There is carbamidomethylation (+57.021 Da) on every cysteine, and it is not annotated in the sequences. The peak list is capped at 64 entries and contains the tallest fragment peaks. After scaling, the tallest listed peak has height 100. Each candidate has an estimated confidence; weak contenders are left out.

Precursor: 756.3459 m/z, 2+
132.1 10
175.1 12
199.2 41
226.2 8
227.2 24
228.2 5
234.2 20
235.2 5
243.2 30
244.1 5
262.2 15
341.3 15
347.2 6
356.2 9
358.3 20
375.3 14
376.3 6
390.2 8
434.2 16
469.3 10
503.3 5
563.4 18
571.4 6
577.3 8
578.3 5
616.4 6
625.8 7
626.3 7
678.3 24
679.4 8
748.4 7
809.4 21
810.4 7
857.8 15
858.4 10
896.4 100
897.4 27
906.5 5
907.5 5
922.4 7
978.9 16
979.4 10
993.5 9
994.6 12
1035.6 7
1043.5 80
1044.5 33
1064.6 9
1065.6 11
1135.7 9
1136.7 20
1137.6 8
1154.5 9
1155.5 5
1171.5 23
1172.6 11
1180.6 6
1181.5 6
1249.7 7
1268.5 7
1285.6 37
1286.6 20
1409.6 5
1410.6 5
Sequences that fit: {"LLNQFSMDESGDR": "very strong"}
Mods: none; Precursor mass error: +3.3 ppm; Matched intensity: 61%; Backbone bonds with an ion: 10 of 12; Protein's organism: Nitrosopumilus maritimus; Precursor neutral mass: 1510.677 Da; Order not fixed by the main ion series: G11-D12
Labelled peaks: y1+ = 175.1, y3+ = 347.2, y4+ = 434.2, y5+ = 563.4, y6+ = 678.3, y7+ = 809.4, y8+ = 896.4, y9+ = 1043.5, y10+ = 1171.5, y11+ = 1285.6, b2+ = 227.2, b3+ = 341.3, b4+ = 469.3, b5+ = 616.4, y10-NH3+ = 1154.5, y10-H2O++ = 577.3, y11-NH3+ = 1268.5, a2+ = 199.2, y6+ isotope = 679.4, y7+ isotope = 810.4, y8+ isotope = 897.4, y9+ isotope = 1044.5, y10-NH3+ isotope = 1155.5, y10+ isotope = 1172.6, y11+ isotope = 1286.6

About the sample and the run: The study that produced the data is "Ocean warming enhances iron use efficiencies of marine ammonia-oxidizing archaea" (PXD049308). Source organism: Nitrosopumilus maritimus SCM1. The sample: strain: SCM1; material: whole cells; medium: trace metal clean medium with 1 mM ammonia. The peptides come from proteins digested with trypsin. Run on Orbitrap Fusion. Fragment m/z values are accurate only to about 0.5.